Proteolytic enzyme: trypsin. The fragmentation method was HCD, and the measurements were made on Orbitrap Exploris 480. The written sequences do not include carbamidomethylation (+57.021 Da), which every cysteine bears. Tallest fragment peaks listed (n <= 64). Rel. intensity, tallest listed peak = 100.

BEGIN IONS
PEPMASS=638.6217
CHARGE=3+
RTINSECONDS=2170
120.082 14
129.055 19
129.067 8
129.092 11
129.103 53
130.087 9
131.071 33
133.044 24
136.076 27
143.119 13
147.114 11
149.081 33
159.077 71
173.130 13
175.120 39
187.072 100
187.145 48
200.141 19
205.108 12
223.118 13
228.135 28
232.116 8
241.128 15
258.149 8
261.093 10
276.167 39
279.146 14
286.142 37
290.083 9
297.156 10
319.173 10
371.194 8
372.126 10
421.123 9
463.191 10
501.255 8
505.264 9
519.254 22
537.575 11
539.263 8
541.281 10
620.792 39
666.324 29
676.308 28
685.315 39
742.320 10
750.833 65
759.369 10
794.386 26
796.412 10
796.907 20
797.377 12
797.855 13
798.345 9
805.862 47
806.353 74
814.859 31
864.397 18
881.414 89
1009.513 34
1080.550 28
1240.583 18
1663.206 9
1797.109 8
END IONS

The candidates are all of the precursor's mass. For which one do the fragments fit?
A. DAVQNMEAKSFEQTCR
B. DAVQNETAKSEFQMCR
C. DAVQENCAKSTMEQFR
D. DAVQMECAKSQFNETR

Choice D, DAVQMECAKSQFNETR. Number of matched b and y ions: 6 for A, 6 for B, 6 for C and 17 for D.

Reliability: 99%
Annotation:
| m/z | ion |
|---|---|
| 120.08 | imm(F) |
| 133.04 | imm(C(cam)) |
| 159.08 | a2 |
| 175.12 | y1 |
| 187.07 | b2 |
| 200.14 | AK internal |
| 228.14 | VQ internal |
| 258.15 | a3 |
| 261.09 | ME internal |
| 276.17 | y2 |
| 286.14 | b3 |
| 290.08 | EC internal |
| 421.12 | MEC internal |
| 505.26 | y8++ |
| 519.25 | y4 |
| 620.79 | y10++ |
| 666.32 | y5 |
| 676.31 | y11-H2O++ |
| 685.32 | y11++ |
| 742.32 | y12-NH3++ |
| 750.83 | y12++ |
| 794.39 | y6 |
| 805.86 | y13-H2O++ |
| 806.35 | y13-NH3++ |
| 814.86 | y13++ |
| 864.40 | y14++ |
| 881.41 | y7 |
| 1009.51 | y8 |
| 1080.55 | y9 |
| 1240.58 | y10 |